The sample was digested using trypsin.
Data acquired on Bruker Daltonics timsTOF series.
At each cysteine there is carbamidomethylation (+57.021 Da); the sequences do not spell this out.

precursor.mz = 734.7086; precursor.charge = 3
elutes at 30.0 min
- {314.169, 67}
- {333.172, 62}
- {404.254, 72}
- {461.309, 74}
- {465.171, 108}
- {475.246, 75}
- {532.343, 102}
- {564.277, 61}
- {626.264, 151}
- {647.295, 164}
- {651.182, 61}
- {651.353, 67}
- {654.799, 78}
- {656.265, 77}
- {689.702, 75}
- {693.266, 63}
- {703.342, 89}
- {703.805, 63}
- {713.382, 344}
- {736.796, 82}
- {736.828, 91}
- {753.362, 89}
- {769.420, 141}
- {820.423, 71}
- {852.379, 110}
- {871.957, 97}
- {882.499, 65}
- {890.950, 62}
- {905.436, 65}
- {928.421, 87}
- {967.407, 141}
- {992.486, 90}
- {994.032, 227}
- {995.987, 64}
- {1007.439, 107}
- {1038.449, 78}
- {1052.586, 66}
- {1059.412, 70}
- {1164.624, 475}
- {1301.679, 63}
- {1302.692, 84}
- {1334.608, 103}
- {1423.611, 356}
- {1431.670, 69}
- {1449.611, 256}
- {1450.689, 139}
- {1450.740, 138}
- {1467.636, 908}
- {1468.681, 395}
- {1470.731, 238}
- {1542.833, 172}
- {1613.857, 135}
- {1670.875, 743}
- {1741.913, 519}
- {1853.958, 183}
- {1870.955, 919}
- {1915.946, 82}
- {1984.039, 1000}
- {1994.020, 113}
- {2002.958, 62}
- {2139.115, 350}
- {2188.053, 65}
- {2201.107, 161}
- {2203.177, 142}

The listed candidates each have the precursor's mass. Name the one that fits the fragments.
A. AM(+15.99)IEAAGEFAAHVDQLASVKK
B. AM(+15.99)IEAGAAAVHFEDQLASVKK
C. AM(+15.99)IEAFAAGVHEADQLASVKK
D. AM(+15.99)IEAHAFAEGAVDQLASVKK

Answer: B (AM(+15.99)IEAGAAAVHFEDQLASVKK).

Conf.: confident, 99%
Ion assignments: 314.17 is internal-IEA | 461.31 is y4 | 532.34 is y5 | 1164.62 is y10 | 1301.68 is y11 | 1302.69 is y11 isotope | 1542.83 is y14 | 1613.86 is y15 | 1670.88 is y16 | 1741.91 is y17 | 1870.96 is y18 | 1984.04 is y19